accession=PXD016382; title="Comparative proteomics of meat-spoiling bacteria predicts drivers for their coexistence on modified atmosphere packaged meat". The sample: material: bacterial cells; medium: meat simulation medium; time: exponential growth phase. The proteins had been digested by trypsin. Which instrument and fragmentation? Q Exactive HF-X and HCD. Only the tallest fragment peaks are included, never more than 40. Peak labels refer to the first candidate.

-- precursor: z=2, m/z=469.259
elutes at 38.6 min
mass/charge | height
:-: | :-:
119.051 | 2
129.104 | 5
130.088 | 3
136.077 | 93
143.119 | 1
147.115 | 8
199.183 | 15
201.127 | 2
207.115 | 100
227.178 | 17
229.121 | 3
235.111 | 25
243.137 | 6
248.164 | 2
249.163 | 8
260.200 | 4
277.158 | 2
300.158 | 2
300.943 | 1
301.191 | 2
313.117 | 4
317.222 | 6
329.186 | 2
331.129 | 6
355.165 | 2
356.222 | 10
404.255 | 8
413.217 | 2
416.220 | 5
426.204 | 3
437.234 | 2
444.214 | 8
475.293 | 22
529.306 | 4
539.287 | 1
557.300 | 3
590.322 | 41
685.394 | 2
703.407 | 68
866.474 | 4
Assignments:
y1-H2O 129.104
y1-NH3 130.088
imm Y 136.077
y1 147.115
int LD-CO 201.127
a2 207.115
int LD 229.121
b2 235.111
int YL-CO 249.163
y2 260.200
int YL 277.158
int LDA 300.158
y3 317.222
int ASGI 329.186
int DASG 331.129
y4 404.255
y5 475.293
y6 590.322
y7-H2O 685.394
y7 703.407
y8 866.474
Match: AYLDASGIK (0.99)
Mods: none
Elemental formula: C42H68N10O14
Precursor neutral mass: 936.503 Da